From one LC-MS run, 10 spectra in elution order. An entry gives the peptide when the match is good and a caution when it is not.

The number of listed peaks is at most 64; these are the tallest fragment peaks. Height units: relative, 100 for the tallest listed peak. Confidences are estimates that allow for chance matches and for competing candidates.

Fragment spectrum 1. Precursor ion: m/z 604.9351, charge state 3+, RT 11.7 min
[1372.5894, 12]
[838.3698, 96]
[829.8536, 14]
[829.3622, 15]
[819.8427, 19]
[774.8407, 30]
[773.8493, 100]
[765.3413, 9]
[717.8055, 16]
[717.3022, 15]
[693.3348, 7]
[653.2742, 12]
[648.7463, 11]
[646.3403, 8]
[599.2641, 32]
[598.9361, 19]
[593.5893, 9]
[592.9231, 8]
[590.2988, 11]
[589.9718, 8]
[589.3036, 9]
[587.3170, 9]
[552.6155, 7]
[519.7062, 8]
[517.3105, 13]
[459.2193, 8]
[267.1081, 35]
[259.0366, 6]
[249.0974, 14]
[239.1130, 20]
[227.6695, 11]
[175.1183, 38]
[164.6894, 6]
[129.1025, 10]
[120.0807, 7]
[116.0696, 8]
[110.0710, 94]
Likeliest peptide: HELQANC[Carbamidomethyl]YEEVKDR, carrying a sodium ion in place of a proton (+21.982 Da) at an undetermined site - 90%
Protein: Cofilin-1 (CFL1, P23528)
Interpreted peaks:
110.07 → imm. H
175.12 → y1+
239.11 → a2+
249.10 → b2-H2O+
267.11 → b2+
517.31 → y4+
598.94 → precursor-H2O+++
599.26 → precursor-NH3+++
646.34 → y5+
648.75 → b10++
653.27 → y10++
693.33 → b6+
717.30 → y11++
717.81 → y11++ isotope
765.34 → y12-NH3++
773.85 → y12++
819.84 → b13++
829.36 → y13-H2O++
829.85 → y13-NH3++
838.37 → y13++

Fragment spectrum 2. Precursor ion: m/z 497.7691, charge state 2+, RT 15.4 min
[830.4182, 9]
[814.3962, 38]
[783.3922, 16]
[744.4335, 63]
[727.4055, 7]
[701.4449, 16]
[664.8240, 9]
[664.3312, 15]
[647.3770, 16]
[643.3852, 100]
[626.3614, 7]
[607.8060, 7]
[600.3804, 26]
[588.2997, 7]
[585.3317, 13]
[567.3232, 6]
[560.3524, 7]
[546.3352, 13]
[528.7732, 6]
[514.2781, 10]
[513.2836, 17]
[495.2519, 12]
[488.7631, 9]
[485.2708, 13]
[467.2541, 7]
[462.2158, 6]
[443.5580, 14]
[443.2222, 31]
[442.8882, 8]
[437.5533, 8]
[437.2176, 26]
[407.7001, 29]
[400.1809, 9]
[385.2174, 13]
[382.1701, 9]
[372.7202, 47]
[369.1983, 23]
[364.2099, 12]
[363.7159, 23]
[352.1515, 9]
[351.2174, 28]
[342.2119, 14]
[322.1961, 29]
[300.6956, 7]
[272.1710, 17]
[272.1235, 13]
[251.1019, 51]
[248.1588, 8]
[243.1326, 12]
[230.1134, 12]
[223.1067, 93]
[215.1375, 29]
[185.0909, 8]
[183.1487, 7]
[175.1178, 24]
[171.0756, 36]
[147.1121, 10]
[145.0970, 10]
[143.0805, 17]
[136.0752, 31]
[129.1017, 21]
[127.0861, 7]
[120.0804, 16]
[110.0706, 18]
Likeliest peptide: SYTPSK[Carbamyl]IR - 80%; alternatively other - 20%
Interpreted peaks:
136.08 → imm. Y
175.12 → y1+
185.09 → int. PS
223.11 → a2+
251.10 → b2+
322.20 → y5++
352.15 → b3+
363.72 → y6-H2O++
364.21 → y6-NH3++
372.72 → y6++
488.76 → precursor-H2O++
546.34 → y4+
626.36 → y5-NH3+
643.39 → y5+
727.41 → y6-NH3+
744.43 → y6+

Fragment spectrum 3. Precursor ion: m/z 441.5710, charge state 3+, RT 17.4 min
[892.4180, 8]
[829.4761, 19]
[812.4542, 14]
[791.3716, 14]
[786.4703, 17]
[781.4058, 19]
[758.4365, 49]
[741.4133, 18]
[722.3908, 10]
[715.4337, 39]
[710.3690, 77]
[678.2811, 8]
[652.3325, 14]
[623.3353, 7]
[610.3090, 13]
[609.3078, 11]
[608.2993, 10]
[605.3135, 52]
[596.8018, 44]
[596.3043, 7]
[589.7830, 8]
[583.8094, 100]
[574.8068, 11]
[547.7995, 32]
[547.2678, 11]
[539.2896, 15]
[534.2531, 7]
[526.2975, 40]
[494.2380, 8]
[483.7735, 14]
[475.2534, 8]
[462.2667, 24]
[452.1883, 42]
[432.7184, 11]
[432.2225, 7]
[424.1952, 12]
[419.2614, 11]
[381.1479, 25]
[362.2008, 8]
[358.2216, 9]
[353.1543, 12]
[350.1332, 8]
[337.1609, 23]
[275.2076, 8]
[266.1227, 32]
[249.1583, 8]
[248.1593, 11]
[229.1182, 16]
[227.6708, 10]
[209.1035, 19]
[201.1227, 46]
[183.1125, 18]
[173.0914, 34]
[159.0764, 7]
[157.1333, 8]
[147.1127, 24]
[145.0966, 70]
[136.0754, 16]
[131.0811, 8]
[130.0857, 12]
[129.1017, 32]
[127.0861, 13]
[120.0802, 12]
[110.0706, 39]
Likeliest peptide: LDGAHAPELTK[Carbamyl]K - 80%; alternatively other - 20%
Interpreted peaks:
110.07 → imm. H
129.10 → y1-H2O+
130.09 → y1-NH3+
147.11 → y1+
201.12 → a2+
229.12 → b2+
266.12 → int. GAH
337.16 → int. GAHA
419.26 → y3+
475.25 → y8-NH3++
483.77 → y8++
494.24 → b5+
539.29 → y10-NH3++
547.27 → b6-H2O+
547.80 → y10++
596.30 → y11-H2O++
596.80 → y11-NH3++
605.31 → y11++
741.41 → y6-NH3+
758.44 → y6+
791.37 → b8+
812.45 → y7-NH3+
829.48 → y7+

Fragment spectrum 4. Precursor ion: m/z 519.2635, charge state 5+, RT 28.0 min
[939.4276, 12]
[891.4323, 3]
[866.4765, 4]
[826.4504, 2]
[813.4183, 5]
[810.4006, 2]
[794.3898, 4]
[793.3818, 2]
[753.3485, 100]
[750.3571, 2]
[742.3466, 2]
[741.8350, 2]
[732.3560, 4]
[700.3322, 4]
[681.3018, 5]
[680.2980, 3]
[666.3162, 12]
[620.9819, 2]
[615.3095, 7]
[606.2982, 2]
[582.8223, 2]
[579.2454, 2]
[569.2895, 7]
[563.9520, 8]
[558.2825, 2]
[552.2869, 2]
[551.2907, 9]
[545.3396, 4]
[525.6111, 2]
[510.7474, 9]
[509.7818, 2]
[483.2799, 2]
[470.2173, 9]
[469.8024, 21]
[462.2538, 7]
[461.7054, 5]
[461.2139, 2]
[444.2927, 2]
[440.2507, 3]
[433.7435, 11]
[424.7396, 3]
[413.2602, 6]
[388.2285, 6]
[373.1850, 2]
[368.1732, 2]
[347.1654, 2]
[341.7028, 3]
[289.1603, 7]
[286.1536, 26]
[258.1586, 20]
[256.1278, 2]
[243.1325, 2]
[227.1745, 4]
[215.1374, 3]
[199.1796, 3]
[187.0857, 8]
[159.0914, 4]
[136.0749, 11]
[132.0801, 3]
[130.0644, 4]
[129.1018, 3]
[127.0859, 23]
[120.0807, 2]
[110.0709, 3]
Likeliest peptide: KPVDEYK[Carbamyl]DC[Carbamidomethyl]HLAQVPSHTVVAR - 85%; alternatively other - 15%
PTMs: carbamylation on K7 and carbamidomethylation on C9
Formula: C112H178N34O35S
Monoisotopic mass: 2591.2915 Da
Backbone bonds with an ion: 12 of 21
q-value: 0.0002
Protein: Serotransferrin (TF, P02787)
Order taken from the database: K1-D4, C9-L11, P15-S16, V19-R22
Interpreted peaks:
110.07 → imm. H
136.07 → imm. Y
341.70 → y6++
424.74 → y8-H2O++
433.74 → y8++
440.25 → b4+
444.29 → y4+
483.28 → y9++
525.61 → y14+++
545.34 → y5+
551.29 → b5-H2O+
563.95 → y15+++
569.29 → b5+
582.82 → y11++
620.98 → y16+++
732.36 → b6+
741.84 → b12-NH3++
750.36 → b12++
866.48 → y8+

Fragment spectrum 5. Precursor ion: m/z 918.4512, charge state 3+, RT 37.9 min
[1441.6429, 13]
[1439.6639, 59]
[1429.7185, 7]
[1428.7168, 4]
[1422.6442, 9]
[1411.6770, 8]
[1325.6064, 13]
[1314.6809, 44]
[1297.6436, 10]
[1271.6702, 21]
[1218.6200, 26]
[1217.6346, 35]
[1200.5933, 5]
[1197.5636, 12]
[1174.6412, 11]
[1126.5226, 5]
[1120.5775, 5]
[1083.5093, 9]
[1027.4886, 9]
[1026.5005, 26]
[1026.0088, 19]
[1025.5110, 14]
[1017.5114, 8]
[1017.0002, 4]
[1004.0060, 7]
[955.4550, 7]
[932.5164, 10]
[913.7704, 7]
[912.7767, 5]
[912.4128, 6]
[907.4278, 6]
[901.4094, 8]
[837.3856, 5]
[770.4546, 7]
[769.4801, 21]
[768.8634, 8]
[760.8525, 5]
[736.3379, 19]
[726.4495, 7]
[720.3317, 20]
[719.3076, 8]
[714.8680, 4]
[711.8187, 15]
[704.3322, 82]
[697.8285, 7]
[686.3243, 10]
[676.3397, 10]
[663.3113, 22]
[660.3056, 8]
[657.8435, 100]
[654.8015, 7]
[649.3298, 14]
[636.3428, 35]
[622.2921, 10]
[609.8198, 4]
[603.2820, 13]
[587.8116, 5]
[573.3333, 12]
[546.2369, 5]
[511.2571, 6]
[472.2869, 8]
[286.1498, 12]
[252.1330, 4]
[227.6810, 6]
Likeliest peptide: REPGYTPPGAGNQNPPGMYPVTGPK[Carbamyl]K - 80%; alternatively other - 20%
Interpreted peaks:
252.13 → int. PPG
286.15 → b2+
472.29 → y4+
546.24 → int. PPGMY
573.33 → y5+
603.28 → b5+
649.33 → y12-NH3++
654.80 → b13-NH3++
657.84 → y12++
663.31 → b13++
676.34 → a6+
686.32 → b6-H2O+
704.33 → b6+
711.82 → b14-NH3++
714.87 → y13++
720.33 → b14++
768.86 → b15++
837.39 → b17-NH3++
912.78 → precursor-NH3+++
932.52 → y8+
955.46 → b9+
1017.00 → y20-NH3++
1025.51 → y20++
1026.01 → y20++ isotope
1026.50 → b10+
1083.51 → b11+
1120.58 → y10+
1197.56 → b12+
1200.59 → y11-NH3+
1217.63 → y11+
1297.64 → y12-NH3+
1314.68 → y12+
1325.61 → b13+
1411.68 → y13-NH3+
1422.64 → b14-NH3+
1428.72 → y13+
1429.72 → y13+ isotope
1439.66 → b14+

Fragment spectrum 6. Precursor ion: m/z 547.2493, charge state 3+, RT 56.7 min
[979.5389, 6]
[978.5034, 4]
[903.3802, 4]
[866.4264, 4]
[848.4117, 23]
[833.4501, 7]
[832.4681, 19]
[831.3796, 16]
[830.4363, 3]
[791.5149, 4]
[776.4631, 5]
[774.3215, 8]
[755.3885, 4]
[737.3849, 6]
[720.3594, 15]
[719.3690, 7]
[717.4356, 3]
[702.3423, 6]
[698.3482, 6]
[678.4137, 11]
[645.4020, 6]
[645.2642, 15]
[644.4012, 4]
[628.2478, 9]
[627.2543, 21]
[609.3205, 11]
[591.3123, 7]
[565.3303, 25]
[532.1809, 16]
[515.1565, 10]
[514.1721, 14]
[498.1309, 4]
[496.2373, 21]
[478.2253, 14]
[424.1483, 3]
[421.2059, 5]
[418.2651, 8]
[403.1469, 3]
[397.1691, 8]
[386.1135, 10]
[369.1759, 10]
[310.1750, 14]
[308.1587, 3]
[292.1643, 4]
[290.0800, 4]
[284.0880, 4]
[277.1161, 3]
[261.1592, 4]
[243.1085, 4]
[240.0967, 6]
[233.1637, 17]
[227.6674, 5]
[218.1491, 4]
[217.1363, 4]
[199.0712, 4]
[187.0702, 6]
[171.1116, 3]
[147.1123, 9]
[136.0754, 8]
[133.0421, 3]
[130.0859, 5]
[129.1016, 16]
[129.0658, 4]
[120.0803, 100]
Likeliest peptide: not identified

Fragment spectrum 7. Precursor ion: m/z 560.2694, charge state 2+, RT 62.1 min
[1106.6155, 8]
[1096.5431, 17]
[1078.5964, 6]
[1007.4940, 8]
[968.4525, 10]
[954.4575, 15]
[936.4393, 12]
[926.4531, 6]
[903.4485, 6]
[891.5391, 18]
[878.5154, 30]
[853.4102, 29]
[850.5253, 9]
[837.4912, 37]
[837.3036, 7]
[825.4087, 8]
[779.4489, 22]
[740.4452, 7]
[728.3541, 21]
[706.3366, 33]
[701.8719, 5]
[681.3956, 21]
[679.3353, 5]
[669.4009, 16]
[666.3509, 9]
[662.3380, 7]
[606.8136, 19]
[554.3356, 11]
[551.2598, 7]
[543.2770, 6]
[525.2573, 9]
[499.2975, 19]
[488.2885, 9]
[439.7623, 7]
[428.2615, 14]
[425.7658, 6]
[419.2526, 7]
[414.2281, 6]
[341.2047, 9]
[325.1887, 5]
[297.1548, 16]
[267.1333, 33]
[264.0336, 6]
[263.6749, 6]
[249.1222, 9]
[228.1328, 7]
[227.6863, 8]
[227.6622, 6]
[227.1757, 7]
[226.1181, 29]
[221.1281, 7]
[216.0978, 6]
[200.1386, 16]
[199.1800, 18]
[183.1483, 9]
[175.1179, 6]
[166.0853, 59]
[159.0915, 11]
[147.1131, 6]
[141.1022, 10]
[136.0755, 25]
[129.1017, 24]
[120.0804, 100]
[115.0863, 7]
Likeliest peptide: KIGDEYFTF - 99%
PTMs: none
Formula: C54H74N10O16
Monoisotopic mass: 1118.5284 Da
Backbone bonds with an ion: 5 of 8
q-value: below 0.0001
Protein: T-complex protein 1 subunit gamma (CCT3, P49368)
Cleavage: one end was not made by the enzyme
Order taken from the database: K1-D4
Interpreted peaks:
120.08 → imm. F
136.08 → imm. Y
166.09 → y1+
249.12 → y2-H2O+
267.13 → y2+
414.23 → b4+
525.26 → b5-H2O+
543.28 → b5+
551.26 → precursor-H2O++
706.34 → b6+
825.41 → a7+
853.41 → b7+
936.44 → b8-H2O+
954.46 → b8+

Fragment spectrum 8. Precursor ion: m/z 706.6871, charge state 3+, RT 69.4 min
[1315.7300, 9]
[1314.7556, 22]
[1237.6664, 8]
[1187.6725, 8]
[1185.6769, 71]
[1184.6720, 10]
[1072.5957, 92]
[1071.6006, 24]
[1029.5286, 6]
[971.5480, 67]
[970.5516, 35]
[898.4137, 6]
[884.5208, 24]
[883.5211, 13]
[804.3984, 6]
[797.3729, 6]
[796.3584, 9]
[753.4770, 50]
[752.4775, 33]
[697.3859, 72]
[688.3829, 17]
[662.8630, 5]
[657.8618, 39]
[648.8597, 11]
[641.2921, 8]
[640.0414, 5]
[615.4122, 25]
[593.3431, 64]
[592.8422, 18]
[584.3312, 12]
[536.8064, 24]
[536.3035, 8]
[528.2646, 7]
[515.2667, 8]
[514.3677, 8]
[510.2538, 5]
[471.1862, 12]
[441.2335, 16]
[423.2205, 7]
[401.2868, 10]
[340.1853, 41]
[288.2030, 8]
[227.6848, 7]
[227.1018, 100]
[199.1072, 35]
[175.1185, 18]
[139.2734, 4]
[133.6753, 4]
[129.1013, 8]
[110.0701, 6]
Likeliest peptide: TRSSEM[Oxidation]PELTSMHTLLLR - 75%; alternatively TRSSEMP[Oxidation]ELTSMHTLLLR - 15%
The fragments leave the site open.
Protein: Myeloperoxidase (MPO, P05164)
Interpreted peaks for the first candidate:
110.07 → imm. H
175.12 → y1+
288.20 → y2+
340.19 → int. PEL
401.29 → y3+
441.23 → int. PELT
514.37 → y4+
528.26 → int. PELTS
536.30 → y9++
584.33 → y10-NH3++
592.84 → y10++
615.41 → y5+
648.86 → y11-NH3++
697.39 → y12-NH3++
752.48 → y6+
883.52 → y7+
970.55 → y8+
1071.60 → y9+
1184.67 → y10+

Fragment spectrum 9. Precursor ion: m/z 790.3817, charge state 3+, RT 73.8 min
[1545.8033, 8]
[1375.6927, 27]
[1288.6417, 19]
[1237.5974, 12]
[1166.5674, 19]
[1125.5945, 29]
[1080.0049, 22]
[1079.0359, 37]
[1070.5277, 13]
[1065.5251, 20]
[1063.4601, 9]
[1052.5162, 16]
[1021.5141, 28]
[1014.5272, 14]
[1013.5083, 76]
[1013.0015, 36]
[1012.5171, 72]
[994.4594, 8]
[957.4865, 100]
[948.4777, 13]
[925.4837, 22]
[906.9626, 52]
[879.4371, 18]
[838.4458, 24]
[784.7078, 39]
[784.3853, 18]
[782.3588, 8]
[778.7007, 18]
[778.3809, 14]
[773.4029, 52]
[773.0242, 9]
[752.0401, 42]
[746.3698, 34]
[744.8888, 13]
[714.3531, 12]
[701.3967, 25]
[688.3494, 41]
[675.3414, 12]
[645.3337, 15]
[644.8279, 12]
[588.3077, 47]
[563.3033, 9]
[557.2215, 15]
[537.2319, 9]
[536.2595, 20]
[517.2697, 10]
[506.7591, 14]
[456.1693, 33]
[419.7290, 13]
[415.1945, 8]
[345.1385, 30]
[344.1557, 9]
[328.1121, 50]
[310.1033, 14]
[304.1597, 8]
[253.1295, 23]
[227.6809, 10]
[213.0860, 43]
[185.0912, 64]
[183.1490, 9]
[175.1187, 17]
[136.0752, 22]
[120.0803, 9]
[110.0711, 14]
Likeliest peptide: DPDQTD[Dehydrated]GLGLSYLSSHIANVER - 85%; alternatively other - 15%
PTMs: dehydration on D6
Formula: C101H157N29O37
Monoisotopic mass: 2368.1295 Da
Backbone bonds with an ion: 18 of 21
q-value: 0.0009
Protein: Gelsolin (GSN, P06396)
Order taken from the database: D6-L8, N19-V20
Interpreted peaks:
110.07 → imm. H
136.08 → imm. Y
175.12 → y1+
185.09 → a2+
213.09 → b2+
304.16 → y2+
310.10 → b3-H2O+
328.11 → b3+
345.14 → int. DQT
419.73 → y7++
456.17 → b4+
506.76 → y9++
517.27 → y4+
557.22 → b5+
563.30 → y10++
588.31 → y5+
644.83 → y11++
645.33 → y11++ isotope
688.35 → y12++
701.40 → y6+
744.89 → y13++
752.04 → y21+++
773.40 → y14++
784.39 → precursor-H2O+++
784.71 → precursor-NH3+++
838.45 → y7+
906.96 → y17++
925.48 → y8+
948.48 → y18-H2O++
957.49 → y18++
994.46 → b10+
1012.52 → y9+
1013.00 → y19-NH3++
1013.51 → y19-NH3++ isotope
1021.51 → y19++
1063.46 → b11-H2O+
1070.53 → y20-NH3++
1079.04 → y20++
1125.59 → y10+
1288.64 → y11+
1375.69 → y12+
1545.80 → y14+

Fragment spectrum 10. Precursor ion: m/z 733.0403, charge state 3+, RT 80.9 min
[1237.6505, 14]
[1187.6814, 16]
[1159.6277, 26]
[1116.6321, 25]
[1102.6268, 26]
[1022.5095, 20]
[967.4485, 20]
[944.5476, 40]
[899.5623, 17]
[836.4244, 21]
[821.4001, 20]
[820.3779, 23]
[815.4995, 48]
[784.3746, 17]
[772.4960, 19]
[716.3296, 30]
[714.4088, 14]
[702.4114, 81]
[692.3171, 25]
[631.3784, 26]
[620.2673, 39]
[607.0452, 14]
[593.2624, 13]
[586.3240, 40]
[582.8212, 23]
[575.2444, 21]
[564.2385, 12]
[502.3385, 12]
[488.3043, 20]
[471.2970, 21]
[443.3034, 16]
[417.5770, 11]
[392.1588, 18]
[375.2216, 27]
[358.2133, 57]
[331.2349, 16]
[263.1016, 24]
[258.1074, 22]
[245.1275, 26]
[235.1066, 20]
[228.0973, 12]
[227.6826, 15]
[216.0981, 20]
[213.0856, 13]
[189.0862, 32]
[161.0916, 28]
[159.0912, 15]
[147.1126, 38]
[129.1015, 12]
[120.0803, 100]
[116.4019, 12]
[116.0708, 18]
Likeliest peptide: STGEAFVQFASQEIAEK[Carbamyl]ALK - 90%
PTMs: carbamylation on K17
Formula: C97H153N25O33
Monoisotopic mass: 2196.1063 Da
Backbone bonds with an ion: 13 of 19
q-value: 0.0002
Order taken from the database: S1-T2, G3-F6, S11-Q12, A18-L19
Interpreted peaks:
120.08 → imm. F
129.10 → y1-H2O+
147.11 → y1+
161.09 → a2+
189.09 → b2+
216.10 → int. SQ
228.10 → b3-H2O+
258.11 → int. QE
331.23 → y3+
502.34 → y4+
575.24 → b6-H2O+
593.26 → b6+
631.38 → y5+
692.32 → b7+
702.41 → y6+
815.50 → y7+
820.38 → b8+
944.55 → y8+
967.45 → b9+
1159.63 → y10+

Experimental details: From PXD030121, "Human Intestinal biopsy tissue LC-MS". The sample comes from Homo sapiens. Sample conditions: material: colon biopsy tissue; clinical group: severe ulcerative colitis; treatment: none (no infliximab history). Cleaved with trypsin. Acquisition details: instrument Orbitrap Exploris 480, fragmentation HCD.